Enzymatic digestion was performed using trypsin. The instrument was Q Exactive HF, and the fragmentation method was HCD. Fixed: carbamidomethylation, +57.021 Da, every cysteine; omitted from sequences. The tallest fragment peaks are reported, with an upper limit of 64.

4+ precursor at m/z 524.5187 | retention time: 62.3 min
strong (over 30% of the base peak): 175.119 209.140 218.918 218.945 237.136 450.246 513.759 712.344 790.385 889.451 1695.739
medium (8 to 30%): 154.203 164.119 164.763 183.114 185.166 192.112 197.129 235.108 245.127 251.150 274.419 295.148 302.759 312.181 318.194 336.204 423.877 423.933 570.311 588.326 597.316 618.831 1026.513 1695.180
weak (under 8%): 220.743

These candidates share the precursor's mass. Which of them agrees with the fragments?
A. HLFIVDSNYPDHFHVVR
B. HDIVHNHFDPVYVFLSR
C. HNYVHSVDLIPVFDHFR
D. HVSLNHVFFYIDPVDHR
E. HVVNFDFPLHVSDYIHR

E, which is HVVNFDFPLHVSDYIHR. How many b and y ions match? 2 for A, 1 for B, 1 for C, 3 for D and 14 for E.

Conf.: near certain
Matched peaks:
  175.119 y1
  312.181 y2
  588.326 y4
  790.385 y6
  889.451 y7
  1026.513 y8
  513.759 y8^2
  570.311 y9^2
  618.831 y10^2
  237.136 b2
  336.204 b3
  450.246 b4
  597.316 b5
  712.344 b6
  295.148 y2-NH3
  318.194 b3-H2O
  209.140 a2
  245.127 internal FP
  251.150 internal LH